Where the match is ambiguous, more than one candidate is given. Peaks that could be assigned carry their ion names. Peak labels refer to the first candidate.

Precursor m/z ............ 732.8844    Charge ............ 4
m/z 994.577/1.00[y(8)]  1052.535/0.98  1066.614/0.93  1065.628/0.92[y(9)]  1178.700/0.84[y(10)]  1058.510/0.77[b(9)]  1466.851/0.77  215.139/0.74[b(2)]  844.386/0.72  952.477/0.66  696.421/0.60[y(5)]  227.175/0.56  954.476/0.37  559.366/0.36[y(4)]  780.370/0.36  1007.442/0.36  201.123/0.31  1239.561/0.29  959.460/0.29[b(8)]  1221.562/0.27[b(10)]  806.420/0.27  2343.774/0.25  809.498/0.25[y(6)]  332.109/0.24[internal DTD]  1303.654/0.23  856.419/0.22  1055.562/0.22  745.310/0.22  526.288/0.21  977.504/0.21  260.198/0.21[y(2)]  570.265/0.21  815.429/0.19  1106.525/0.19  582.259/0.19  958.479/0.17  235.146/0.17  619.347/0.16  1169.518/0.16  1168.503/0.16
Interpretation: TLSDIHEYVYVDTDVLANAIHWLIK (prob. 0.90)
Molecular formula: C136H206N32O40 | Monoisotopic mass: 2927.5069 Da | Precursor mass error: +0.5 ppm | Cleavages seen: 11 of 24 | Protein: Complement C5 (c5, E7FCV2) | Organism: Danio rerio | Measured neutral mass: 2927.508 Da

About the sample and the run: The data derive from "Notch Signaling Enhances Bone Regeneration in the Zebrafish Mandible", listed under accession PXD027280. The biological source of the sample is Danio rerio. The protease here was trypsin. Spectrometer: Q Exactive HF. Where isotope peaks gave a fragment's charge, it was converted to its singly charged m/z.